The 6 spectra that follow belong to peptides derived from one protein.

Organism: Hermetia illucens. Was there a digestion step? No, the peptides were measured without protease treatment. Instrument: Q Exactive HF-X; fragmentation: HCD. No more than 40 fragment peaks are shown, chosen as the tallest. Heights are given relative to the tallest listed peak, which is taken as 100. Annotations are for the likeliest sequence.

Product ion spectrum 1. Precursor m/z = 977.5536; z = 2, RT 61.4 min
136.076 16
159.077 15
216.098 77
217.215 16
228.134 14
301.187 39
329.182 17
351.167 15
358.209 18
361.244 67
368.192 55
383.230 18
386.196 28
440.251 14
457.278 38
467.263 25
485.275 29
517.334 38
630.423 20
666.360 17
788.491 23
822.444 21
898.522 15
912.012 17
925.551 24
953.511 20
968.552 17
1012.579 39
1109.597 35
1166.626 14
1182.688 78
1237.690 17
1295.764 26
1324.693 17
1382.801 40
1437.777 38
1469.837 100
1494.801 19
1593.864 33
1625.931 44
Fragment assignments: 1469.837 (y15) | 1182.688 (y12) | 216.098 (b3) | 361.244 (y3) | 368.192 (b5-18) | 1625.931 (y17) | 1382.801 (y14) | 301.187 (a4) | 1012.579 (y10) | 517.334 (y5) | 457.278 (a6) | 1437.777 (b16) | 1593.864 (b18) | 485.275 (b6) | 1295.764 (y13) | 467.263 (b6-18) | 925.551 (y9) | 788.491 (y8) | 630.423 (y6) | 1494.801 (b17) | 912.012 (b20^2) | 329.182 (b4) | 1324.693 (b15) | 968.552 (p-18^2) | 159.077 (b2) | 898.522 (y19^2) | 1166.626 (b13) | 228.134 (int(GLG))
Plausible peptides:
1) SAGLGVSSLGLSHSAIGVKTL (confidence 0.99)

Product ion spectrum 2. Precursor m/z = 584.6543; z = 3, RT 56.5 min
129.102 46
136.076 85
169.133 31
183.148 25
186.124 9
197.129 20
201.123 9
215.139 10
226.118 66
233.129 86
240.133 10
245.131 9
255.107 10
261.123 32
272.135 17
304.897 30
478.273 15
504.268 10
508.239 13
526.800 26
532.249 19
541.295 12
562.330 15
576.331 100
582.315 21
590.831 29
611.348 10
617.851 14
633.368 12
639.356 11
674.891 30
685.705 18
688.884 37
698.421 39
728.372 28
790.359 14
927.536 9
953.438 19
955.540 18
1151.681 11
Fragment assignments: 576.331 (b10^2) | 136.076 (Y immonium) | 688.884 (b12^2) | 261.123 (y2-18) | 728.372 (b6) | 526.800 (b9^2) | 532.249 (b4) | 955.540 (b8) | 272.135 (b2) | 478.273 (b8^2) | 562.330 (y10^2) | 255.107 (b2-17) | 927.536 (a8)
Plausible peptides:
1) DRPYPVKVPVPQPYP (confidence 0.99)

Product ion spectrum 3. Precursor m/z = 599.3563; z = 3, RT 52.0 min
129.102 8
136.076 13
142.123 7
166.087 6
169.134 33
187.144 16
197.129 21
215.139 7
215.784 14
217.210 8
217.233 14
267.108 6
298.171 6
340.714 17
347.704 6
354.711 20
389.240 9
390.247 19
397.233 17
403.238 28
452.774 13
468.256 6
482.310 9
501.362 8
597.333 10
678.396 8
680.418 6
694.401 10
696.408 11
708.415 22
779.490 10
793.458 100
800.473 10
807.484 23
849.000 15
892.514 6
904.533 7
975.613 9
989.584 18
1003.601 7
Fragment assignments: 793.458 (y7) | 169.134 (a2) | 807.484 (b7) | 708.415 (int(PVQRNI)) | 197.129 (b2) | 989.584 (y9) | 397.233 (y7^2) | 849.000 (y15^2) | 452.774 (b8^2) | 696.408 (y6) | 800.473 (y14^2) | 597.333 (y5) | 779.490 (a7) | 694.401 (b6) | 975.613 (a9) | 482.310 (y4) | 678.396 (y6-18) | 1003.601 (b9) | 904.533 (b8) | 347.704 (b6^2) | 468.256 (int(PVDR))
Plausible peptides:
1) VPVQRNIPVPVDRPIP (confidence 0.99)

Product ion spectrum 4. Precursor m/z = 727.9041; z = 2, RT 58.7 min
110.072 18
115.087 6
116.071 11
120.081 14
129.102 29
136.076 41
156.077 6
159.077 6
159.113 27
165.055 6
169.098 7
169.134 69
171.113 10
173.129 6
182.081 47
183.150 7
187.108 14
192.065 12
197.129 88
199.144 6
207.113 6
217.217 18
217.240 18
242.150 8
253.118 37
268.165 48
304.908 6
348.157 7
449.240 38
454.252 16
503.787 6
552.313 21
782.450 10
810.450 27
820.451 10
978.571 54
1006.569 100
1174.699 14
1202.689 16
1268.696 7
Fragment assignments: 1006.569 (b10) | 197.129 (int(PV)) | 169.134 (int(PV-28)) | 978.571 (a10) | 268.165 (int(PVA)) | 182.081 (y1) | 136.076 (Y immonium) | 449.240 (y4) | 253.118 (y2) | 810.450 (b8) | 159.113 (a2) | 552.313 (b11^2) | 454.252 (b9^2) | 1202.689 (b12) | 1174.699 (a12) | 187.108 (b2) | 171.113 (int(VA)) | 782.450 (a8) | 169.098 (b2-18) | 1268.696 (y12) | 503.787 (b10^2)
Plausible peptides:
1) SVGVDRPVPVPVAY (confidence 0.99)

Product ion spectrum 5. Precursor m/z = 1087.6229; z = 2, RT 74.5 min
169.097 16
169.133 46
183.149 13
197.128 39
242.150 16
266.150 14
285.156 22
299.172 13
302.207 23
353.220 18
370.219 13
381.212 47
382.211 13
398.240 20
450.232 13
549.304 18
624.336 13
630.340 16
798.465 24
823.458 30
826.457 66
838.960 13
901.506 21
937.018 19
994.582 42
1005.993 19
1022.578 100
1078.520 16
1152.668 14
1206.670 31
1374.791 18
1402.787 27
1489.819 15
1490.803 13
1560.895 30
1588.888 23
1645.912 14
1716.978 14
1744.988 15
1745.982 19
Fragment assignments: 1022.578 (b9) | 826.457 (b7) | 381.212 (int(PVPS)) | 169.133 (int(PV-28)) | 994.582 (a9) | 197.128 (int(PV)) | 1206.670 (b11) | 1560.895 (a15) | 823.458 (b16^2) | 1402.787 (b13) | 798.465 (a7) | 1588.888 (b15) | 302.207 (y3) | 285.156 (int(GVGA)) | 901.506 (b18^2) | 1745.982 (b17 iso1) | 937.018 (b19^2) | 1374.791 (a13) | 242.150 (int(GAI)) | 630.340 (b5) | 1744.988 (b17) | 1489.819 (b14) | 1152.668 (y13) | 1645.912 (b16) | 1716.978 (a17) | 370.219 (b3) | 299.172 (int(GAIG))
Plausible peptides:
1) VNRPYPVPVPSPVSVGVGAIGL (confidence 0.99)

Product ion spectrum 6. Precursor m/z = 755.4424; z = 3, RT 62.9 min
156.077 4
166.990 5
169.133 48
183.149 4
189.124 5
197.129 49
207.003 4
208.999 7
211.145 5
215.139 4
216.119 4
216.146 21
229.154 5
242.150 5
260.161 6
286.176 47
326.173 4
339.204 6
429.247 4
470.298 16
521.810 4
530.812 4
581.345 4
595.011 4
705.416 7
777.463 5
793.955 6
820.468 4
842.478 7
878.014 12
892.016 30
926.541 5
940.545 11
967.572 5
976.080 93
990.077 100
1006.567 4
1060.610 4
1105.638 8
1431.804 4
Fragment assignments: 990.077 (b19^2) | 197.129 (b2) | 169.133 (a2) | 286.176 (y3) | 892.016 (b17^2) | 940.545 (b18^2) | 1105.638 (y11) | 842.478 (b16^2) | 793.955 (b15^2) | 777.463 (b7) | 189.124 (y2) | 1060.610 (b10) | 530.812 (b10^2) | 326.173 (int(PVE)) | 581.345 (b5) | 429.247 (b8-17^2) | 521.810 (b10-18^2)
Plausible peptides:
1) VPVERPVPVSVGVDRPVPVPVA (confidence 0.99)

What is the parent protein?
Uncharacterized protein (HERILL_LOCUS8684, A0A7R8URU7).

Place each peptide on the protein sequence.
VPVQRNIPVPVDRPIP (159-174), DRPYPVKVPVPQPYP (224-238), VPVERPVPVSVGVDRPVPVPVA (357-378), SVGVDRPVPVPVAY (366-379), VNRPYPVPVPSPVSVGVGAIGL (387-408), SAGLGVSSLGLSHSAIGVKTL (539-559).

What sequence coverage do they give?
The protein has 577 residues and they cover 97 of them (17%).